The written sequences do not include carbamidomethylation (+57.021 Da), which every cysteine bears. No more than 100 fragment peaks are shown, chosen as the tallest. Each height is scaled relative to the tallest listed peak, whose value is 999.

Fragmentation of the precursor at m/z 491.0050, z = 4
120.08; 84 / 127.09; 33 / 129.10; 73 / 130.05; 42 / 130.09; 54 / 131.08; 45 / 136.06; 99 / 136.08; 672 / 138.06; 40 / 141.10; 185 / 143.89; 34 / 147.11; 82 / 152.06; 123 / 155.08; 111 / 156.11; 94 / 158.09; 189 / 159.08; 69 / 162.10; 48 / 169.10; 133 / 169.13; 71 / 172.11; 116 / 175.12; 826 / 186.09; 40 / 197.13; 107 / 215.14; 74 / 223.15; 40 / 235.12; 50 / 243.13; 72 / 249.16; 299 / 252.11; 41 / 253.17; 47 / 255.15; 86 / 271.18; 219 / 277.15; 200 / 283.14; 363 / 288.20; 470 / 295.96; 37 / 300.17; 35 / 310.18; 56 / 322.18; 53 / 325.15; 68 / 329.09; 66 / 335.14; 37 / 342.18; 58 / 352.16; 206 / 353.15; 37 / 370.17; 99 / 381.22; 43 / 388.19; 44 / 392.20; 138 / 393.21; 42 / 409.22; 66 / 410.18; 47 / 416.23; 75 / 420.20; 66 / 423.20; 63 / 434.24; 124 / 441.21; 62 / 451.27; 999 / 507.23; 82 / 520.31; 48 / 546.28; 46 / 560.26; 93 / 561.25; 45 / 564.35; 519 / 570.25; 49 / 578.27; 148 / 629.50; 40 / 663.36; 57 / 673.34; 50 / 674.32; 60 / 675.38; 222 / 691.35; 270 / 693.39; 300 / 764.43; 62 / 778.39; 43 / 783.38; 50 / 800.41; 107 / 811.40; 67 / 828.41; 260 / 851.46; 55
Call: PANHSALHPGQSAEIYLR
P(correct): 0.99
Molecular formula: C86H133N27O26
Calculated mass: 1959.9915 Da
Observed mass: 1959.991 Da
Order not fixed by the main ion series: P1-A2, P9-Q11
Peak labels:
127.09 int PG-CO
131.08 int SA-CO
136.08 immonium Y
141.10 a2
155.08 int PG
158.09 y1-NH3
159.08 int SA
169.10 b2
175.12 y1
186.09 int AN
215.14 int EI-CO
235.12 int HP
243.13 int EI
249.16 int IY-CO
252.11 int NH
255.15 a3
271.18 y2-NH3
277.15 int IY
283.14 b3
288.20 y2
322.18 int ALH
370.17 int PGQS
392.20 a4
409.22 int HSAL
410.18 int ANHS
420.20 b4
434.24 y3-NH3
451.27 y3
507.23 b5
560.26 b6-H2O
561.25 b6-NH3
564.35 y4
570.25 int PGQSAE
578.27 b6
673.34 b7-H2O
674.32 b7-NH3
675.38 y5-H2O
691.35 b7
693.39 y5
764.43 y6
800.41 a8
828.41 b8
851.46 y7

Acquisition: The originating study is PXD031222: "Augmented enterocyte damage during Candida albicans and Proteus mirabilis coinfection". Species listed for the study: Candida albicans and Proteus mirabilis HI4320. Sample details: strain: HI4320; medium: KBM cell culture medium; treatment: none (unconditioned medium); time: 5 h. The sample was digested using trypsin. MS instrument: Q Exactive HF.